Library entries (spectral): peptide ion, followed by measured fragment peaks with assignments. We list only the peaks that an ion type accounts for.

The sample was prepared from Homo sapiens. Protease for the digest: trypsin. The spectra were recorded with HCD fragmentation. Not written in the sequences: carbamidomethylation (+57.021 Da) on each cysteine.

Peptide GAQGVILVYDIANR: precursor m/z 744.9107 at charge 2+
1076.607	100 y9
963.524	75 y8
850.439	50 y7
751.371	47 y6
1232.698	26 y11
473.282	26 y4
413.213	21 b5
314.145	20 b4
385.218	15 a5
588.307	12 y5
285.155	12 internal QGV
526.297	10 b6
1175.674	10 y10
257.125	8 b3
360.198	7 y3
396.185	7 b5-17
129.066	6 b2
498.302	6 a6
186.087	6 internal QG
175.119	5 y1
639.380	5 b7
398.238	5 internal QGVI
270.181	5 internal GVI
395.202	4 b5-18
289.161	4 y2
509.272	4 b6-17
671.874	3 y12-18^2
738.448	3 b8
185.164	3 internal VI-28
200.102	3 internal AQ
508.285	3 b6-18
611.387	2 a7
383.263	2 internal GVIL
297.119	2 b4-17
946.502	2 y8-17
272.136	2 y2-17
734.345	2 y6-17
1059.583	2 y9-17
129.103	2 internal GV-28
213.160	2 internal VI
621.367	2 b7-18
456.258	2 y4-17
227.176	2 internal IL
356.193	2 internal AQGV
157.098	1 internal GV
343.173	1 y3-17
240.099	1 b3-17
622.360	1 b7-17
296.135	1 b4-18
158.092	1 y1-17
136.076	1 imm Y
1343.721	1 y12-17
Estimated confidence: 99%

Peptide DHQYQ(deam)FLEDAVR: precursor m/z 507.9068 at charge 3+
120.081	100 imm F
589.293	66 y5
136.076	48 imm Y
460.252	42 y4
673.256	35 b5
820.326	32 b6
102.055	31 imm E
175.119	24 y1
345.224	24 y3
233.165	22 internal FL-28
702.380	21 y6
381.152	20 b3
253.093	14 b2
544.214	13 b4
110.071	10 imm H
571.281	9 y9^2
849.454	7 y7
215.139	7 internal LE-28
274.188	7 y2
261.159	6 internal FL
243.134	5 internal LE
792.327	5 a6
655.246	4 b5-18
645.260	4 a5
933.403	4 b7
257.160	3 y2-17
143.117	3 internal AV-28
905.410	3 a7
421.170	3 internal QYQ(deam)
802.316	3 b6-18
159.078	2 internal DA-28
158.092	2 y1-17
187.072	2 internal DA
171.113	2 internal AV
245.076	2 internal ED
363.138	2 b3-18
277.119	1 internal Q(deam)F
443.225	1 y4-17
803.304	1 b6-17
351.693	1 y6^2
101.071	1 imm Q
429.198	1 internal LEDA
217.082	1 internal ED-28
227.066	1 internal ED-18
656.228	1 b5-17
Estimated confidence: 99%